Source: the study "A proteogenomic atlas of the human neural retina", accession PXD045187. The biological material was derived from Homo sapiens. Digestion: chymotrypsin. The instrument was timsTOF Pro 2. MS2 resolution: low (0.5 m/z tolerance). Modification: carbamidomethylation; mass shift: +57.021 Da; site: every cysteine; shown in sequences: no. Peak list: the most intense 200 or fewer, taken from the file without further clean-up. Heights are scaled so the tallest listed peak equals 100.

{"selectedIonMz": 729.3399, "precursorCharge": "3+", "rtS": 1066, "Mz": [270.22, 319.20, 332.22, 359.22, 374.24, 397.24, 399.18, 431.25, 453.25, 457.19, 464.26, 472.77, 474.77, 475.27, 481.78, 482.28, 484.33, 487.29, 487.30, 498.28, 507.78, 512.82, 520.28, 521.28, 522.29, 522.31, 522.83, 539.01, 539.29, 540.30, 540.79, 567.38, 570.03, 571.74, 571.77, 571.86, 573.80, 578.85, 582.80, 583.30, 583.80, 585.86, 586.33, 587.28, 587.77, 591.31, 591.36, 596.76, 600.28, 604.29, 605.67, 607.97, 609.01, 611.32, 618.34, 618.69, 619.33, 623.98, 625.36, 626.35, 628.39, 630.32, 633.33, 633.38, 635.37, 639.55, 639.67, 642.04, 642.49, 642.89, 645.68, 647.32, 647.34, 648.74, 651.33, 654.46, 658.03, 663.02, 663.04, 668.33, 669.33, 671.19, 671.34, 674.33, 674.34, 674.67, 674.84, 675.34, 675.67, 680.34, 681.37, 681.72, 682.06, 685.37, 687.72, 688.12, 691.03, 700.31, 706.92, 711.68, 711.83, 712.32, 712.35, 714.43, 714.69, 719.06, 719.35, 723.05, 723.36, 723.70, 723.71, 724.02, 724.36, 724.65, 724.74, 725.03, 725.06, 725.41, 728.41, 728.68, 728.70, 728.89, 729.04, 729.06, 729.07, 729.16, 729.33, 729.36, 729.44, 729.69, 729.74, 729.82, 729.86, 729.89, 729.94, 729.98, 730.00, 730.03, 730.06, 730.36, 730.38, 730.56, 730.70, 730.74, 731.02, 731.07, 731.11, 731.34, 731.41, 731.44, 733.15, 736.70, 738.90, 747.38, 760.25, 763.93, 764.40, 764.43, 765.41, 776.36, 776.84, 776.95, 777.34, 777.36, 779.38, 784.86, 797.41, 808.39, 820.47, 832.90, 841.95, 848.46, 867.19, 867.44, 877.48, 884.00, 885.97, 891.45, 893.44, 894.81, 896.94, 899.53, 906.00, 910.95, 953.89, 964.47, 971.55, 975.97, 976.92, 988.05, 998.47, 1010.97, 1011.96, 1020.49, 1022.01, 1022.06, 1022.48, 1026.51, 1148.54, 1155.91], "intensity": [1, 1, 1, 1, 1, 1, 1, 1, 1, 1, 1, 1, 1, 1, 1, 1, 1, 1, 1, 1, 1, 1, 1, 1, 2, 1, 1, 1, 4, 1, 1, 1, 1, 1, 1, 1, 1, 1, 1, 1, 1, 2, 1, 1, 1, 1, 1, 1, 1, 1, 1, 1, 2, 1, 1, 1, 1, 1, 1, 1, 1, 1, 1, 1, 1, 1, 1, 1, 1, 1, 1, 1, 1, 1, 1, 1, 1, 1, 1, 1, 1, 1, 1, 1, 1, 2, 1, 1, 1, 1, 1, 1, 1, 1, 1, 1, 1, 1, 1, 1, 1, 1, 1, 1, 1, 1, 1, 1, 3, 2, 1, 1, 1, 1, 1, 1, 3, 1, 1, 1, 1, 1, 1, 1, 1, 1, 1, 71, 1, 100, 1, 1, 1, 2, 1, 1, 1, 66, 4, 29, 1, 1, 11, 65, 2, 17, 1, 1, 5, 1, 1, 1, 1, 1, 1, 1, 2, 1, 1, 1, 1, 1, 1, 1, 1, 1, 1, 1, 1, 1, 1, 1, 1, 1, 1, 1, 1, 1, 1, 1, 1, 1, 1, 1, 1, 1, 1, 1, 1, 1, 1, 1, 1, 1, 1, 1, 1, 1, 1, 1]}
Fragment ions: y4 at 522.29, y5 +I at 635.37, y6 +E at 764.40, y7 +E at 893.44, y8 +E at 1022.48, b3 +MAR at 359.22, b4 +K at 487.30, b9 2+ at 539.29, b17 3+ at 674.67, precursor-H2O 3+ at 723.36
Candidate peptides:
* MARKMKDTDSEEEIREAF [confident]
Theoretical neutral mass: 2185.0144 Da; Intensity explained: 3%; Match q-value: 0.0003; From protein: Calmodulin-1 (CALM1, P0DP23); Order not shown by the fragments: M1-R3, M5-D9, R15-A17